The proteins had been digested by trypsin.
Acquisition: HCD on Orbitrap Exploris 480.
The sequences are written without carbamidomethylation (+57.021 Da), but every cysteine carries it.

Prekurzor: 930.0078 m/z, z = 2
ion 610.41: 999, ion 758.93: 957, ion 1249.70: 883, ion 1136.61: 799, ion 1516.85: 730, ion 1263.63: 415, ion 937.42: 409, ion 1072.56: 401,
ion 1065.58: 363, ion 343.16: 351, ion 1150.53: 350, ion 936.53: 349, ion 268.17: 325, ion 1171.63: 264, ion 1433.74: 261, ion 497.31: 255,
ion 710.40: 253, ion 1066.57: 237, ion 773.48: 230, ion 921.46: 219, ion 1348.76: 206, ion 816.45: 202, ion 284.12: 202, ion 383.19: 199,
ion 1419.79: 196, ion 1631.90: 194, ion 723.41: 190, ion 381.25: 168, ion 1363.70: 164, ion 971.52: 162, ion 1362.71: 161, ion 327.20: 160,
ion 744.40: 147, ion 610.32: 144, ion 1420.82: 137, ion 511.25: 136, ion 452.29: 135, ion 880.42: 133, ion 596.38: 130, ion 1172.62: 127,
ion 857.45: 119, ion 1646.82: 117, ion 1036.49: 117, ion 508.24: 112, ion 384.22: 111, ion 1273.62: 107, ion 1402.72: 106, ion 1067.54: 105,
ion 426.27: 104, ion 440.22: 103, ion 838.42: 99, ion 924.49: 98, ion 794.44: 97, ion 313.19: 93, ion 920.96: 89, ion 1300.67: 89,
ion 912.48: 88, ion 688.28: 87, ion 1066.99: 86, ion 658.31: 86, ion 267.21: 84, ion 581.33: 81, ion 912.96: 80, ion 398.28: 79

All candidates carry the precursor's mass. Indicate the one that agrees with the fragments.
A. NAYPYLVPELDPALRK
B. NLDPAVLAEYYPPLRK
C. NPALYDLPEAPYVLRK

Candidate B. Match counts for b and y ions: 0 for A, 19 for B and 0 for C.

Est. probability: 0.99
Fragment ions: 610.41 -> y5, 773.48 -> y6, 936.53 -> y7, 1065.58 -> y8, 1136.61 -> y9, 1249.70 -> y10, 1348.76 -> y11, 1419.79 -> y12, 710.40 -> y12(2+), 1516.85 -> y13, 758.93 -> y13(2+), 1631.90 -> y14, 816.45 -> y14(2+), 343.16 -> b3, 440.22 -> b4, 511.25 -> b5, 610.32 -> b6, 723.41 -> b7, 794.44 -> b8, 268.17 -> int PAV, 284.12 -> int DPA, 381.25 -> int PAVL, 383.19 -> int DPAV, 452.29 -> int PAVLA, 581.33 -> int PAVLAE